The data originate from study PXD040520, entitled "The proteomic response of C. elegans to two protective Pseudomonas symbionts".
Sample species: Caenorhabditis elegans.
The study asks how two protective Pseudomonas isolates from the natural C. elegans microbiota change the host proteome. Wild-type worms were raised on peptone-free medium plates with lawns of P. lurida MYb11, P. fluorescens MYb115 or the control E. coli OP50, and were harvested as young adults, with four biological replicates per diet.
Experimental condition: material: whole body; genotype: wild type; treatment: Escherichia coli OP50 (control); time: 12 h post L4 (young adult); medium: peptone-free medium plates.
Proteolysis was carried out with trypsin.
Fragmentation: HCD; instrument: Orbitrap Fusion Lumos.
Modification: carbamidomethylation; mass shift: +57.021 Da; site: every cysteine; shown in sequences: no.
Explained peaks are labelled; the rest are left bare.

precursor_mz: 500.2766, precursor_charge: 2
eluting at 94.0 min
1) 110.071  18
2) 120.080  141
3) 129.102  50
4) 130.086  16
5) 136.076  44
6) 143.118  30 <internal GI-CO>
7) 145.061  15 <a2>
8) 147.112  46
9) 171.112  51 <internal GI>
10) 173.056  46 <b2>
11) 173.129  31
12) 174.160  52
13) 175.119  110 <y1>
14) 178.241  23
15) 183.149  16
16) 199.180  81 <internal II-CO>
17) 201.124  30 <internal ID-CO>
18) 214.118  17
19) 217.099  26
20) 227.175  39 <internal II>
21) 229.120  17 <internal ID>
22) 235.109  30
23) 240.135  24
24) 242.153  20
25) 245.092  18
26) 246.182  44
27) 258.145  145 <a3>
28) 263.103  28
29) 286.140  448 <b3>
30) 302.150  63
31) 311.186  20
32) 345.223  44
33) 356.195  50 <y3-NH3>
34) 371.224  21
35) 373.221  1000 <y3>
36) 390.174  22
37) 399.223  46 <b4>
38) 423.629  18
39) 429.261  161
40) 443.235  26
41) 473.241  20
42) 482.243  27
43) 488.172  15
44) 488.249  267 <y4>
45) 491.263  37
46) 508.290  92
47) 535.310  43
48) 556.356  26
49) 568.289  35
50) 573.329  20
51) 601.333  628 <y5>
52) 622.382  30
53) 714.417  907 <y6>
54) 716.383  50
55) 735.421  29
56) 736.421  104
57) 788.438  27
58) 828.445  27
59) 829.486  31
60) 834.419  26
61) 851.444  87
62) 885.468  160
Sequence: DGIIIDPTR
Confidence: secure
Mods: none | Calculated monoisotopic mass: 998.5397 Da | Precursor error: -1.0 ppm | Intensity explained: 67% | Neutral mass: 998.539 Da